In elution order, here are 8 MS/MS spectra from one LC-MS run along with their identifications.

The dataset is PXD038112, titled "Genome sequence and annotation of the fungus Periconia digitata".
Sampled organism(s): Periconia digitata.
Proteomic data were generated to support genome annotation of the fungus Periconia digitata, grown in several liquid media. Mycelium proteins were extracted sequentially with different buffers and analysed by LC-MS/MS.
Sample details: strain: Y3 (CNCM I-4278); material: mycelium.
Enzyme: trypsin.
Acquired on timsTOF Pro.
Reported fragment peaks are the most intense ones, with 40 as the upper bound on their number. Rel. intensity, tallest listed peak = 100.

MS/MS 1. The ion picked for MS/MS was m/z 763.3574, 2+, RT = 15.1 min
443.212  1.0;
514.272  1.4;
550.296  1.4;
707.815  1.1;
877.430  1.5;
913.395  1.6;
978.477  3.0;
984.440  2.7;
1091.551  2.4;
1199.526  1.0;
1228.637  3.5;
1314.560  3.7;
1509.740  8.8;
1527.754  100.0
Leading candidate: LVDDVAYEADC(cam)KK, good, 90%
Stretches of unproven order: L1-D4, Y7-K13
Fragment ions: 443.212 is b4+ | 913.395 is y7+ | 984.440 is y8+

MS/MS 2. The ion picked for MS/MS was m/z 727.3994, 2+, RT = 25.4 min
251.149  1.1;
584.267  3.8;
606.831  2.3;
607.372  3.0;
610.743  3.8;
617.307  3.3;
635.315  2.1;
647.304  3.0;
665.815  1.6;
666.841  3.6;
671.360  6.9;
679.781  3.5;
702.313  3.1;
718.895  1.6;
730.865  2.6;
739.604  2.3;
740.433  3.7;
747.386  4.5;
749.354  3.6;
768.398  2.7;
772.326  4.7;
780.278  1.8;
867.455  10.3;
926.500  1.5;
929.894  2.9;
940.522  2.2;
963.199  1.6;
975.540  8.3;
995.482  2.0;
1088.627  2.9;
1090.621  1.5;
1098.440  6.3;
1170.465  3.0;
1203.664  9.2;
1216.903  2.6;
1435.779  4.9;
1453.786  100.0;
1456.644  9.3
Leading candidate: LHDLSSLTPTTIR, good, 90%
Stretches of unproven order: L1-H2, S5-T8, P9-R13
Fragment ions: 251.149 is b2+ | 635.315 is b6-H2O+ | 718.895 is prec-NH3++ | 867.455 is b8+ | 975.540 is y9+ | 1088.627 is y10+ | 1203.664 is y11+ | 1453.786 is prec+

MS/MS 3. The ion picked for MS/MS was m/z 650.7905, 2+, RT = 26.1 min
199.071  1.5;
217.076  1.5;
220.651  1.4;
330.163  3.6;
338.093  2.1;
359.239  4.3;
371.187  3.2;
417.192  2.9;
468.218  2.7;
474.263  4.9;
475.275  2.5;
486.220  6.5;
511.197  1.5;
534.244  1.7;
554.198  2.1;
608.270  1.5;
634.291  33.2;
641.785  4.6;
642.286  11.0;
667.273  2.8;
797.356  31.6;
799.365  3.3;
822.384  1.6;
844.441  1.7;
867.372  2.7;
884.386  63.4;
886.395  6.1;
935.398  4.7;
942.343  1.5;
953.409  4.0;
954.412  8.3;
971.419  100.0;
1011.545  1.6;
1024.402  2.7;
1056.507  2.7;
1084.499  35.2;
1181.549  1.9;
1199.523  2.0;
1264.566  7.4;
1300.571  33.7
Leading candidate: TEVSSSSSSSGSAK, good, 90%
Stretches of unproven order: E2-V3, S6-K14
Fragment ions: 330.163 is b3+ | 417.192 is b4+ | 641.785 is prec-H2O++ | 797.356 is y9+ | 884.386 is y10+ | 953.409 is y11-H2O+ | 971.419 is y11+ | 1199.523 is y13+ | 1300.571 is prec+

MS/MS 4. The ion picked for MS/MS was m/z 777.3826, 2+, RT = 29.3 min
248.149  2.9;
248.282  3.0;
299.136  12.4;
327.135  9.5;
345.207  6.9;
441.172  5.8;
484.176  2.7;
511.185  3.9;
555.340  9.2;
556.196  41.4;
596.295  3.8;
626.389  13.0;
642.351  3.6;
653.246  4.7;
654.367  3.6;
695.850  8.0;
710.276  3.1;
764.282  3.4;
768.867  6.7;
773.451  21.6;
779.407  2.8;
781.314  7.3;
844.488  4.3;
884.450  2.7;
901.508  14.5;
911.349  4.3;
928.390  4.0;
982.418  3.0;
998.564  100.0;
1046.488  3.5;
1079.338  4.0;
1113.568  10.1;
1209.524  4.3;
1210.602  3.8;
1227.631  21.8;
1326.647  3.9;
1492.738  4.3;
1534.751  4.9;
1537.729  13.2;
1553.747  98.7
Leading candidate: YYNDPGAFAPLPTK, firm, 99%
Stretches of unproven order: P10-L11, P12-K14
Fragment ions: 299.136 is a2+ | 327.135 is b2+ | 345.207 is y3+ | 441.172 is b3+ | 555.340 is y5+ | 556.196 is b4+ | 626.389 is y6+ | 653.246 is b5+ | 695.850 is y13++ | 710.276 is b6+ | 764.282 is b7-NH3+ | 768.867 is prec-NH3++ | 773.451 is y7+ | 781.314 is b7+ | 844.488 is y8+ | 901.508 is y9+ | 911.349 is b8-NH3+ | 928.390 is b8+ | 998.564 is y10+ | 1113.568 is y11+ | 1210.602 is y12-NH3+ | 1227.631 is y12+ | 1553.747 is prec+

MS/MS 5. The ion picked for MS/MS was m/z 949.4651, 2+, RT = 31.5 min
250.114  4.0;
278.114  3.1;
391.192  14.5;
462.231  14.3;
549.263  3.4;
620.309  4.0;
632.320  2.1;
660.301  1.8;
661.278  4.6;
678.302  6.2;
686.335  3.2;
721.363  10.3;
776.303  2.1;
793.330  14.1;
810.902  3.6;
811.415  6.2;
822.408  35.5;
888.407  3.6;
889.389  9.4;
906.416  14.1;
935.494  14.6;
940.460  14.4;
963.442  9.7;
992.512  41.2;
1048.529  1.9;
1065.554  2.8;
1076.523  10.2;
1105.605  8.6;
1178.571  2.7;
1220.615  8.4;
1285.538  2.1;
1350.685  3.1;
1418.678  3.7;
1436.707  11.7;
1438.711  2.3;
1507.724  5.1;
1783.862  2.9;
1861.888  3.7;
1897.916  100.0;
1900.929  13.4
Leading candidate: NYIASEDLGITTSAGMVR, firm, 99%
Stretches of unproven order: S13-A14, G15-R18
Fragment ions: 250.114 is a2+ | 278.114 is b2+ | 391.192 is b3+ | 462.231 is b4+ | 549.263 is b5+ | 620.309 is y6+ | 660.301 is b6-H2O+ | 661.278 is b6-NH3+ | 678.302 is b6+ | 721.363 is y7+ | 776.303 is b7-NH3+ | 793.330 is b7+ | 810.902 is y16++ | 822.408 is y8+ | 888.407 is b8-H2O+ | 889.389 is b8-NH3+ | 906.416 is b8+ | 935.494 is y9+ | 940.460 is prec-H2O++ | 963.442 is b9+ | 992.512 is y10+ | 1048.529 is a10+ | 1076.523 is b10+ | 1105.605 is y11+ | 1220.615 is y12+ | 1418.678 is b14-H2O+ | 1436.707 is b14+ | 1507.724 is y15+ | 1783.862 is y17+ | 1897.916 is prec+

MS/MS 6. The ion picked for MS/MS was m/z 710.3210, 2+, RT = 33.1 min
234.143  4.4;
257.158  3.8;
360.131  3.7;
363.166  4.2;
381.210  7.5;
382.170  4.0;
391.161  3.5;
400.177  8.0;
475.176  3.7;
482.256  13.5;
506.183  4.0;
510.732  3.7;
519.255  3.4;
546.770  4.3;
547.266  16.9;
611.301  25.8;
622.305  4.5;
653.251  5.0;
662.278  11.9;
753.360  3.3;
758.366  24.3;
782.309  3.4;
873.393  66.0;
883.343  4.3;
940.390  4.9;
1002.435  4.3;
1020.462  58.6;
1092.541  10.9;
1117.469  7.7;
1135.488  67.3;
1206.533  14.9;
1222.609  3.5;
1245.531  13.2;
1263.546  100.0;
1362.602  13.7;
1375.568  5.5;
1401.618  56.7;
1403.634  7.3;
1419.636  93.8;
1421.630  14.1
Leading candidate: GVGADFDFETFSK, firm, 99%
Stretches of unproven order: S12-K13
Fragment ions: 234.143 is y2+ | 381.210 is y3+ | 382.170 is b5-H2O+ | 391.161 is internal GADF | 400.177 is b5+ | 482.256 is y4+ | 510.732 is y8++ | 611.301 is y5+ | 662.278 is b7+ | 758.366 is y6+ | 873.393 is y7+ | 1002.435 is y8-H2O+ | 1020.462 is y8+ | 1117.469 is y9-H2O+ | 1135.488 is y9+ | 1206.533 is y10+ | 1245.531 is y11-H2O+ | 1263.546 is y11+ | 1362.602 is y12+ | 1419.636 is prec+

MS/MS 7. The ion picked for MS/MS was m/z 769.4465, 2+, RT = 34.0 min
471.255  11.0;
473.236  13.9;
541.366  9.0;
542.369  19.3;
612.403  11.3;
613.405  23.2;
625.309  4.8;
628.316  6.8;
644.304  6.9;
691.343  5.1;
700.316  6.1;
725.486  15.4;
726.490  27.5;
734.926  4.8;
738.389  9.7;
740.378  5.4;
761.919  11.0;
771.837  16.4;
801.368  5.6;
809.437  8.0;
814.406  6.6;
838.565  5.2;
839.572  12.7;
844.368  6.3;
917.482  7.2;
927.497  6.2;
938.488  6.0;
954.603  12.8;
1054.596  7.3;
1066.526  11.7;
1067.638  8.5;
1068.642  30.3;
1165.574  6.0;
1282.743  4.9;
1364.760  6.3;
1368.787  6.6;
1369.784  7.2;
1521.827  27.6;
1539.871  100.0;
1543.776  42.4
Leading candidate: AVSNVNDIIAPALIK, good, 90%
Stretches of unproven order: A1-V5, N6-D7, P11-K15
Fragment ions: 471.255 is b5+ | 541.366 is y5+ | 612.403 is y6+ | 700.316 is b7+ | 725.486 is y7+ | 838.565 is y8+ | 1067.638 is y10+

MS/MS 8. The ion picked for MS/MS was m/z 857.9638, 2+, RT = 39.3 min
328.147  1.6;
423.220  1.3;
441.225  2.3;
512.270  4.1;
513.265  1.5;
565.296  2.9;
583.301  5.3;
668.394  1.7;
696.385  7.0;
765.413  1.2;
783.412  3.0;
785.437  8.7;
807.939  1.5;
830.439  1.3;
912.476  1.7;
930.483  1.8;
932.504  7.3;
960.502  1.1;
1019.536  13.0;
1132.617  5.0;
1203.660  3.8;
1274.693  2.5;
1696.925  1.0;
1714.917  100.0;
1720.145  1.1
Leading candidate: TPELAALSFPLLDEAK, good, 90%
Stretches of unproven order: T1-E3, P10-K16
Fragment ions: 328.147 is b3+ | 423.220 is b4-H2O+ | 441.225 is b4+ | 512.270 is b5+ | 565.296 is b6-H2O+ | 583.301 is b6+ | 668.394 is a7+ | 696.385 is b7+ | 765.413 is b8-H2O+ | 783.412 is b8+ | 785.437 is y7+ | 912.476 is b9-H2O+ | 930.483 is b9+ | 932.504 is y8+ | 1019.536 is y9+ | 1132.617 is y10+ | 1203.660 is y11+ | 1274.693 is y12+ | 1714.917 is prec+